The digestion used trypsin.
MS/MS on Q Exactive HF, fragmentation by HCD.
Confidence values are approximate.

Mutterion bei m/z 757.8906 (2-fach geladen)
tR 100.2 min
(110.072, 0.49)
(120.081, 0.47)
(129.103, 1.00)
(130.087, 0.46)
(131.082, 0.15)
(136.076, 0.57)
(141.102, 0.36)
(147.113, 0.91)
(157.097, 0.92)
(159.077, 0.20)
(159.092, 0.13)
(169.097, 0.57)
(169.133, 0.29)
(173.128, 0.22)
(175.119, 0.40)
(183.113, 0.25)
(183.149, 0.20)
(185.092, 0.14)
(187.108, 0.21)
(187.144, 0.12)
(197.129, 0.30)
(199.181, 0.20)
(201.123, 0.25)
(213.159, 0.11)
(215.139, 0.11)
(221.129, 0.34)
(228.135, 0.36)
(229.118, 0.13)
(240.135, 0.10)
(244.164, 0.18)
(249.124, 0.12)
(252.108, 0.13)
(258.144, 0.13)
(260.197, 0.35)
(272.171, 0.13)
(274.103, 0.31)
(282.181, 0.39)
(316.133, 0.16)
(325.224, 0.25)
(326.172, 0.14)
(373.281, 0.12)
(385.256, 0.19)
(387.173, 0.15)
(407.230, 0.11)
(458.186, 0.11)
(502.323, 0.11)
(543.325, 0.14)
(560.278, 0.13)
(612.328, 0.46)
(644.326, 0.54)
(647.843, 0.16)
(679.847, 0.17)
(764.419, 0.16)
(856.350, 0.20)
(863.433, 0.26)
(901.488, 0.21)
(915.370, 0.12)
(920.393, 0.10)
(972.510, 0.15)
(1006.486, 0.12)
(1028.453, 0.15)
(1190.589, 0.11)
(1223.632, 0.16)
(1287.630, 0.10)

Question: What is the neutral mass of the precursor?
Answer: 1513.767 Da. Working: subtract the proton mass 1.00728 from the m/z, then multiply by 2.

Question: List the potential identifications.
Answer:
- GVAPAM[Oxidation]AHFDELLK [0.99]

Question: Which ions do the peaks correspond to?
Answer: {"110.072": "imm. H", "120.081": "imm. F", "129.103": "a2", "130.087": "y1-NH3", "141.102": "internal AP-CO", "147.113": "y1", "157.097": "b2", "169.097": "internal AP", "228.135": "b3", "240.135": "internal APA", "260.197": "y2", "316.133": "internal PAM[Oxidation]", "373.281": "y3", "387.173": "internal APAM[Oxidation]", "502.323": "y4", "560.278": "y9²⁺", "612.328": "y11-CH4SO²⁺", "644.326": "y11²⁺", "647.843": "y12-CH4SO²⁺", "679.847": "y12²⁺", "764.419": "y6", "901.488": "y7", "972.510": "y8", "1190.589": "y10", "1287.630": "y11"}

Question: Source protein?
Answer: Serine carboxypeptidase ctsa-1.1 (ctsa-1.1, P52717, Caenorhabditis elegans), residues 286 to 299.